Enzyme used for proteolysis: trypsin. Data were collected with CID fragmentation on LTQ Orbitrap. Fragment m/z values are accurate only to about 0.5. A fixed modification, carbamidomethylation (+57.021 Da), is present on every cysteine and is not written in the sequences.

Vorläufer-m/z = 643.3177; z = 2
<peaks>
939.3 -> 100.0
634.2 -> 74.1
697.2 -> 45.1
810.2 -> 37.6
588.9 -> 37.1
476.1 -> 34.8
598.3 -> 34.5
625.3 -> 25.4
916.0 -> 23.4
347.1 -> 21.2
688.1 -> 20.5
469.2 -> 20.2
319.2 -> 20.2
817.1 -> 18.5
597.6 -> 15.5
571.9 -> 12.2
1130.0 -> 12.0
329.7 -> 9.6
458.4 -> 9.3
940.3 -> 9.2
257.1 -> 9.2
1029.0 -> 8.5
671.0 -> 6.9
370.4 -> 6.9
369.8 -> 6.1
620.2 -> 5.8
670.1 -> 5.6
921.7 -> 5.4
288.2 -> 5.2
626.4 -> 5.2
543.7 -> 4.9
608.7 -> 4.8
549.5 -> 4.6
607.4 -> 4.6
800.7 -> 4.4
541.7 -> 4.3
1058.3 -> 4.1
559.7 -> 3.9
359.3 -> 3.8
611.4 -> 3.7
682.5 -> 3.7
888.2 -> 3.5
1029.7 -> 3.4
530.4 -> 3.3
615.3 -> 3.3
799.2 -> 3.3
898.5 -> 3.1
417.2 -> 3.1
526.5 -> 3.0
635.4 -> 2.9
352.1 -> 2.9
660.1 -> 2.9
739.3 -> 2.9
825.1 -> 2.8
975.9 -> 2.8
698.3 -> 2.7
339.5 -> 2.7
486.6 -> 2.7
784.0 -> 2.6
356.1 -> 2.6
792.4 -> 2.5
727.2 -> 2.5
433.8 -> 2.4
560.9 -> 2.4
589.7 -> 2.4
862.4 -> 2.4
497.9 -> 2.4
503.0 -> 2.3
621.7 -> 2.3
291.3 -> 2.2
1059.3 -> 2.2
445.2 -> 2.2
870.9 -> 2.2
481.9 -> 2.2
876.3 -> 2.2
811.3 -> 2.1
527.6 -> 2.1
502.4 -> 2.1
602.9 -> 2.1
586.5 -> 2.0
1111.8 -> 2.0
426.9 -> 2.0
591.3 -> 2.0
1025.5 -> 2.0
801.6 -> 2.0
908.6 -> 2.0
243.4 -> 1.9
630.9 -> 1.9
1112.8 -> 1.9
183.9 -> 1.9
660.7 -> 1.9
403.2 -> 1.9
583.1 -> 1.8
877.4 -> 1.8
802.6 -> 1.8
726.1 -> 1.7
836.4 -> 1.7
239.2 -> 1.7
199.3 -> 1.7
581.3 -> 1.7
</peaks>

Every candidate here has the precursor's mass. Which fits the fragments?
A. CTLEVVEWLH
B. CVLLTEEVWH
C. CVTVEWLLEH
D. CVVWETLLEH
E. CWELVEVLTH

Option E: CWELVEVLTH. Matched ions (b and y): 1 for A, 2 for B, 3 for C, 2 for D and 14 for E.

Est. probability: 99%
Marked peaks: 257.1 -> y2, 469.2 -> y4, 598.3 -> y5, 697.2 -> y6, 810.2 -> y7, 939.3 -> y8, 347.1 -> b2, 476.1 -> b3, 588.9 -> b4, 688.1 -> b5, 817.1 -> b6, 916.0 -> b7, 352.1 -> y3-H2O, 792.4 -> y7-H2O, 799.2 -> b6-H2O, 319.2 -> a2, 634.2 -> prec-H2O^2+, 589.7 -> b4 iso1, 698.3 -> y6 iso1, 811.3 -> y7 iso1, 940.3 -> y8 iso1